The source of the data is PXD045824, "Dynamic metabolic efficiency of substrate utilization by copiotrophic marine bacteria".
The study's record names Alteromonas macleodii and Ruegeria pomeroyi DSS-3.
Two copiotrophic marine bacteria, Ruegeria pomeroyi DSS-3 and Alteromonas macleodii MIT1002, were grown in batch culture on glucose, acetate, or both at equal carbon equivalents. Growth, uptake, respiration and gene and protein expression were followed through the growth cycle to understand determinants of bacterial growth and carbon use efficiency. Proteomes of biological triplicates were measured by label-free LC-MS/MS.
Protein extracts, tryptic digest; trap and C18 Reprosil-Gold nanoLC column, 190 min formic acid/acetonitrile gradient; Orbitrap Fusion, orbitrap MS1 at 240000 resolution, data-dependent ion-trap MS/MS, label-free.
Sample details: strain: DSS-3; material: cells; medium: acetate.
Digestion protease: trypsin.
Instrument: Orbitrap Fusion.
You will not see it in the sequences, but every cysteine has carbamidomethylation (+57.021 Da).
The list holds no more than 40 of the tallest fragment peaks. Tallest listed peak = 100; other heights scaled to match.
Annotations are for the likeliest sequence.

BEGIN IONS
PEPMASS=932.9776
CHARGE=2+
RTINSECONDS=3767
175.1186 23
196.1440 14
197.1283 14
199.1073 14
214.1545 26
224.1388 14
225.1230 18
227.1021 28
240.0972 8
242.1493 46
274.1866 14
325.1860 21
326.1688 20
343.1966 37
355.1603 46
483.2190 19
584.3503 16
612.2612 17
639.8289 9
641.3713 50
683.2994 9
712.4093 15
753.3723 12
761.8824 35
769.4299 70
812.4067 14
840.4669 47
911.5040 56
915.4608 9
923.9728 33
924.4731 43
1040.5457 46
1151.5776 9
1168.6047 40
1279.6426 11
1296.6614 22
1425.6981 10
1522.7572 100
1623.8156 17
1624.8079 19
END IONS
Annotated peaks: {"175.1186": "y1+", "274.1866": "y2+", "584.3503": "y5+", "641.3713": "y6+", "712.4093": "y7+", "769.4299": "y8+", "840.4669": "y9+", "911.5040": "y10+", "1040.5457": "y11+", "1168.6047": "y12+", "1296.6614": "y13+", "1425.6981": "y14+", "1522.7572": "y15+", "761.8824": "y15++", "1623.8156": "y16+", "812.4067": "y16++", "242.1493": "b2+", "343.1966": "b3+", "1151.5776": "y12-NH3+", "1279.6426": "y13-NH3+", "639.8289": "y13-H2O++", "753.3723": "y15-NH3++", "224.1388": "b2-H2O+", "225.1230": "b2-NH3+", "325.1860": "b3-H2O+", "326.1688": "b3-NH3+", "214.1545": "a2+", "923.9728": "precursor-H2O++", "199.1073": "TP internal", "227.1021": "PE internal", "355.1603": "PEQ internal", "483.2190": "PEQQ internal", "612.2612": "PEQQE internal", "683.2994": "PEQQEA internal", "924.4731": "precursor-H2O++ isotope", "1624.8079": "y16+ isotope"}
Rank 1: QLTPEQQEAAGAGPNVVR
Confidence in the match: 99%
Theoretical neutral mass: 1863.9439 Da; Matched intensity: 96%; Backbone bonds with an ion: 14 of 17; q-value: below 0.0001; Protein: O-acetylhomoserine aminocarboxypropyltransferase (SPO1431, Q5LTI3); Taxon: Ruegeria pomeroyi